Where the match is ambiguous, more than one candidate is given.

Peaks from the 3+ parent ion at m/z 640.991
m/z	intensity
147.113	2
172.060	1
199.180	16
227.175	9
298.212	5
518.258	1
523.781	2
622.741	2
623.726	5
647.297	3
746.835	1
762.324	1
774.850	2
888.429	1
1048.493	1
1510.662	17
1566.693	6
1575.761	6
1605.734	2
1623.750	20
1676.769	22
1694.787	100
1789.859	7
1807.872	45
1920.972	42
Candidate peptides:
1. ILAIGLINEALDEGDAQK with a calcium ion in place of two protons (+37.947 Da) (unlocalised) (90%)
Source protein: Ras GTPase-activating-like protein IQGAP1 (IQGAP1, P46940); Protein positions: 539-556; Taxon: Homo sapiens; Observed mass: 1919.951 Da
Annotated peaks: 147.113: y1, 199.180: a2, 227.175: b2, 298.212: b3, 518.258: y5, 647.297: y6, 746.835: y14-H2O 2+, 762.324: y7, 1510.662: y14, 1575.761: b15, 1605.734: y15-H2O, 1623.750: y15, 1676.769: y16-H2O, 1694.787: y16, 1789.859: y17-H2O, 1807.872: y17

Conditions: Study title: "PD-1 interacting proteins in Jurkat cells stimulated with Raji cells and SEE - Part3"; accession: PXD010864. The sample was obtained from Homo sapiens. The sample: strain: Jurkat T cells with Raji B cells; material: cell lysate; extract: Strep-Tactin affinity purification of PD-1 complexes. Digestion was done with trypsin. Measured on Orbitrap Fusion Lumos. Charge deconvolution was applied to those fragments whose charge was readable.